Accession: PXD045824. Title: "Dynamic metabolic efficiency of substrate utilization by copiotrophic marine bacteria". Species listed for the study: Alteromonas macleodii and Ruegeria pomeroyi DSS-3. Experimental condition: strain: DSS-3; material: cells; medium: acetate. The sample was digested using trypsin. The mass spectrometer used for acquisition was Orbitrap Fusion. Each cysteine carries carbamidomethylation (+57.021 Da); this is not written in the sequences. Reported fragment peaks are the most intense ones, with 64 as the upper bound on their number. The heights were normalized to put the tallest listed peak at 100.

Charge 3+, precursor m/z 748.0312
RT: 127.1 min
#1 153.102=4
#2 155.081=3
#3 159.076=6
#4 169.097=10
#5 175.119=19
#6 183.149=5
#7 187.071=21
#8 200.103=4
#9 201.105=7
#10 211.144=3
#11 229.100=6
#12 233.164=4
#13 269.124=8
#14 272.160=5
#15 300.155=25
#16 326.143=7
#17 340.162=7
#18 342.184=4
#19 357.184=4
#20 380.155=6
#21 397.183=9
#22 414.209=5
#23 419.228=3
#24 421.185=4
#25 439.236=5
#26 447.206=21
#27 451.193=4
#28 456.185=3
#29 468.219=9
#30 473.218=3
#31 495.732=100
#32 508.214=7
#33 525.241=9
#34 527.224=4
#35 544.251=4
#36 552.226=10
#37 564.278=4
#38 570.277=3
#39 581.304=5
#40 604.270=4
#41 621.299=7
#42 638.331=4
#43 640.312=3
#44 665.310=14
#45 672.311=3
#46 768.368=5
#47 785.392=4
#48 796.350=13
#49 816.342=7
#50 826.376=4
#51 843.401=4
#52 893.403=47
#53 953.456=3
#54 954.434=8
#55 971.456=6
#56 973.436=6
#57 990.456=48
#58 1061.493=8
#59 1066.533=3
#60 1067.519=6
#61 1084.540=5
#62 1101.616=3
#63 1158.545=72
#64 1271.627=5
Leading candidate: GELFGPGNAQLPAPPMLMMDR - 99%
Modified residues: none
Bond coverage: 13 of 20
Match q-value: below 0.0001
Protein's organism: Ruegeria pomeroyi
Neutral mass: 2241.072 Da
Peak annotations:
175.119 → y1
421.185 → y3
552.226 → y4
665.310 → y5
796.350 → y6
893.403 → y7
447.206 → y7^2
990.456 → y8
495.732 → y8^2
1061.493 → y9
1158.545 → y10
1271.627 → y11
187.071 → b2
300.155 → b3
843.401 → b9
971.456 → b10
1084.540 → b11
973.436 → y8-NH3
640.312 → b7-H2O
826.376 → b9-NH3
954.434 → b10-NH3
1066.533 → b11-H2O
1067.519 → b11-NH3
159.076 → a2
272.160 → a3
155.081 → internal-GP
169.097 → internal-PA
183.149 → internal-LP-CO
200.103 → internal-AQ
201.105 → internal-PM-CO
211.144 → internal-LP
229.100 → internal-PM
269.124 → internal-PGN
326.143 → internal-GPGN
340.162 → internal-PGNA
342.184 → internal-PML
439.236 → internal-PPML
468.219 → internal-PGNAQ
570.277 → internal-PPMLM
581.304 → internal-PGNAQL